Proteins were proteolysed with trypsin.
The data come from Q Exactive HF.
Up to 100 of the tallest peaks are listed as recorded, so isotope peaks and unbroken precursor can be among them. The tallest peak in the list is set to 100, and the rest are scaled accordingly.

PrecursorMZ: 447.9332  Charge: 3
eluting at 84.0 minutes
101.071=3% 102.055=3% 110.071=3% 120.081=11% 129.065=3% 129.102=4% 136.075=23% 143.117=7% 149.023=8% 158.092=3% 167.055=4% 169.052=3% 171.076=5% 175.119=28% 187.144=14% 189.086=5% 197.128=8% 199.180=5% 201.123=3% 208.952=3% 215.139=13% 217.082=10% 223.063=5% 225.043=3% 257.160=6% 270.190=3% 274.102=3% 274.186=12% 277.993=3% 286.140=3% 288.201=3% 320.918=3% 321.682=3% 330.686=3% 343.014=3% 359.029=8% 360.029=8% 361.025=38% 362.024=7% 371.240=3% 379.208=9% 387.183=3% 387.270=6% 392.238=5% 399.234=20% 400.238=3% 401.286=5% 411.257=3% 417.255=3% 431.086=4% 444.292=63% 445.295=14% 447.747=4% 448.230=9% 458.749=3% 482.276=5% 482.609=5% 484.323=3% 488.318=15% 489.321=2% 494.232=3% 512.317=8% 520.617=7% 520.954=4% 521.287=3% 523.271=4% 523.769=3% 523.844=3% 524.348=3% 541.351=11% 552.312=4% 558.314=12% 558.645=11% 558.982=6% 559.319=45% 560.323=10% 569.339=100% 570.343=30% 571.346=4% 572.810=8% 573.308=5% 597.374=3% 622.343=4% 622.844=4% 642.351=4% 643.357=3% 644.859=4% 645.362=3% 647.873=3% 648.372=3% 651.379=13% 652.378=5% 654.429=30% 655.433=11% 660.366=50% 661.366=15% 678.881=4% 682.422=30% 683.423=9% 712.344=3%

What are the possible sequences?
RLELGITDGLVR
Confidence: firm, 99%

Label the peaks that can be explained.
102.055 = Imm-E, 158.092 = y1-NH3, 175.119 = y1, 187.144 = int IT-CO, 189.086 = int TD-CO, 197.128 = int IT-H2O, 215.139 = int IT, 217.082 = int TD, 257.160 = y2-NH3, 270.190 = b2, 274.102 = int TDG, 274.186 = y2, 286.140 = int DGL, 321.682 = y6-H2O²⁺, 330.686 = y6²⁺, 371.240 = a3, 387.183 = int GITD, 387.270 = y3, 392.238 = b7²⁺, 399.234 = b3, 400.238 = b3 13C, 444.292 = y4, 445.295 = y4 13C, 484.323 = a4, 512.317 = b4, 552.312 = b5-NH3, 559.319 = y5, 560.323 = y5 13C, 569.339 = b5, 570.343 = b5 13C, 571.346 = b5 13C2, 642.351 = y6-H2O, 643.357 = y6-H2O 13C, 654.429 = a6, 655.433 = a6 13C, 660.366 = y6, 661.366 = y6 13C, 682.422 = b6, 683.423 = b6 13C

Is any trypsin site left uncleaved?
1, after R1.

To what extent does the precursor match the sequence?
Compared with the calculated m/z (447.9331), the error amounts to +0.1 ppm.

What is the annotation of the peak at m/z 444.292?
The peak at m/z 444.292 comes from y4, that is, the last 4 residues (GLVR), charge 1+.

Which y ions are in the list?
y1, y2, y3, y4, y5 and y6.